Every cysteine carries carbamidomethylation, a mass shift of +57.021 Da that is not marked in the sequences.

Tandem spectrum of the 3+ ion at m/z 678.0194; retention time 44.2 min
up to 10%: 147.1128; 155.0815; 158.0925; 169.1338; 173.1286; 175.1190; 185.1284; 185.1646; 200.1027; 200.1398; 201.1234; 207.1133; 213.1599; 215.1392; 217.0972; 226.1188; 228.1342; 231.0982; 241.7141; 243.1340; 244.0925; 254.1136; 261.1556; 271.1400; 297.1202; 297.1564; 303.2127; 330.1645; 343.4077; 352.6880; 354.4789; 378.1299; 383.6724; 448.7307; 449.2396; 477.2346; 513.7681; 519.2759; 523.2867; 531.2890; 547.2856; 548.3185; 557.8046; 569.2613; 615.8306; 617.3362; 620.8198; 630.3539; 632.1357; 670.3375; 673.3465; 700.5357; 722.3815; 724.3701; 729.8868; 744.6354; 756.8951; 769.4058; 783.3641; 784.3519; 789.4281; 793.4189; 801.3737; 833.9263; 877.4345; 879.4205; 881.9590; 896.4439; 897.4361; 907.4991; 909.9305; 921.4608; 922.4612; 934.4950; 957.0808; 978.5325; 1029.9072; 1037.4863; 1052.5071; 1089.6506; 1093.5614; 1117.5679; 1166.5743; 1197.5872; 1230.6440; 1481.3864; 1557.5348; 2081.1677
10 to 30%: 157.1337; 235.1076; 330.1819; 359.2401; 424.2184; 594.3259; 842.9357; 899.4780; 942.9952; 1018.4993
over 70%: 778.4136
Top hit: FSLEPLDRGQGTTVGN[Deamidated]ALR
Reliability: confident
Other contenders: none in contention
Calculated monoisotopic mass: 2031.0385 Da | Matched intensity: 57% | Bonds covered: 11 of 18 | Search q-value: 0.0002 | Taxon: Synechocystis sp. | Order taken from the database: R8-T13, G15-N16, A17-L18
What each peak is: 157.1337 internal AL-CO, 158.0925 y_1-NH3, 173.1286 internal SL-CO, 175.1190 y_1, 185.1284 internal AL, 201.1234 internal SL, 207.1133 a_2, 215.1392 internal LE-CO, 217.0972 b_2-H2O, 235.1076 b_2, 243.1340 internal LE, 244.0925 internal GN[Deamidated]A, 330.1645 internal SLE, 330.1819 b_3-H2O, 359.2401 y_3, 449.2396 a_4, 477.2346 b_4, 531.2890 y_5, 615.8306 y_12++, 630.3539 y_6, 673.3465 y_13++, 729.8868 y_14++, 769.4058 y_15-H2O++, 778.4136 y_15++, 833.9263 y_16-H2O++, 842.9357 y_16++, 899.4780 y_17++, 942.9952 y_18++

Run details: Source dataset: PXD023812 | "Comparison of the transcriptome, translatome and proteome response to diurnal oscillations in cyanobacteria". The sample analysed here came from Synechocystis sp. PCC 6803 substr. GT-I. Conditions of this sample: strain: PCC 6803 substrain GT-I; material: cells; medium: BG-11; setting: turbidostat photobioreactor, artificial day-night light regime, 7% CO2. Proteolysis was carried out with trypsin. MS2 spectra: HCD, acquired on Q Exactive HF.